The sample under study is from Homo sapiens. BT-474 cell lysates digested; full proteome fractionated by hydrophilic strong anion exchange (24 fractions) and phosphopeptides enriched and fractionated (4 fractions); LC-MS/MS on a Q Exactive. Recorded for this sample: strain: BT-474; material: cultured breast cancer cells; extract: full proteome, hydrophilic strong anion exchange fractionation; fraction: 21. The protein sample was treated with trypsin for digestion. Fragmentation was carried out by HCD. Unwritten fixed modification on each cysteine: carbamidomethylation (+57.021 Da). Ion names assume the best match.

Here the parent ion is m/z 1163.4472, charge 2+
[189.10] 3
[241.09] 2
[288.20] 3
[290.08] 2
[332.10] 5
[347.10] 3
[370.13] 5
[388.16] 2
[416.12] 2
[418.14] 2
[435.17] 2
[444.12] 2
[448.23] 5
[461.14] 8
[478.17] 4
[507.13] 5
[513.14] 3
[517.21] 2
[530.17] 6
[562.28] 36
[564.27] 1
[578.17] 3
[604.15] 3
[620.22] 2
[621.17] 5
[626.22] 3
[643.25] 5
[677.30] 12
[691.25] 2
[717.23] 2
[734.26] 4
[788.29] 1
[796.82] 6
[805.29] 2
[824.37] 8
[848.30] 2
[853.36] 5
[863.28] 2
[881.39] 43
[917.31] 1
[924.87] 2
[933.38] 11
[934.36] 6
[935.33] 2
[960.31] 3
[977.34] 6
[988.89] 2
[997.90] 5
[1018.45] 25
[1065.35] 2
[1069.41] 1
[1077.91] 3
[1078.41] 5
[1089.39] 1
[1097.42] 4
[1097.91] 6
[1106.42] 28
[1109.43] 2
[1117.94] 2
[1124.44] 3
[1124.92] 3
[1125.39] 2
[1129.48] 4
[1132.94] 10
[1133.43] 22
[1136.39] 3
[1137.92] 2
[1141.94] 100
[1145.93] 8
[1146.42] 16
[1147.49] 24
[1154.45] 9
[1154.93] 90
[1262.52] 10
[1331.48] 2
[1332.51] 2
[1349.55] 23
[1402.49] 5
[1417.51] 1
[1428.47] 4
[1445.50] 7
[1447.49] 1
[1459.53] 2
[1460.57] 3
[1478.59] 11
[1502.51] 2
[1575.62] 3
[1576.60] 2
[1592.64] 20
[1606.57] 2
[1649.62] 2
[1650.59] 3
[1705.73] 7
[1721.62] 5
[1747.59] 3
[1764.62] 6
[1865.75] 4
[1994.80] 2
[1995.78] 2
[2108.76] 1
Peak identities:
mz,ion
288.20,y2
448.23,y3
562.28,y4
677.30,y5
824.37,y6
881.39,y7
1018.45,y8
1147.49,y9
1262.52,y10
1349.55,y11
1478.59,y12
1592.64,y13
796.82,y13²⁺
1705.73,y14
853.36,y14²⁺
1865.75,y15
933.38,y15²⁺
1994.80,y16
997.90,y16²⁺
1077.91,y17²⁺
1106.42,y18²⁺
332.10,b3
461.14,b4
621.17,b5
734.26,b6
848.30,b7
977.34,b8
1445.50,b12
1502.51,b13
1764.62,b15
1129.48,y9-H2O
1575.62,y13-NH3
924.87,y15-NH3²⁺
988.89,y16-H2O²⁺
1069.41,y17-NH3²⁺
1097.42,y18-H2O²⁺
1097.91,y18-NH3²⁺
960.31,b8-NH3
1428.47,b12-NH3
1747.59,b15-NH3
1417.51,a12
1154.93,parent-NH3²⁺
290.08,int. CE
347.10,int. GCE
388.16,int. CLN
507.13,int. GCEC
517.21,int. ECLN
1078.41,y17²⁺ iso1
Shortlist:
- (carb)-AGCECLNESDEHGFDNCLR: 99%
Mods: carbamylation on the N-terminus; Chemical formula: C90H136N30O37S3; Explained intensity: 63%; Protein: Thioredoxin-like protein 1 (TXNL1, O43396); Location: 133-151; Organism: Homo sapiens; Neutral mass: 2324.880 Da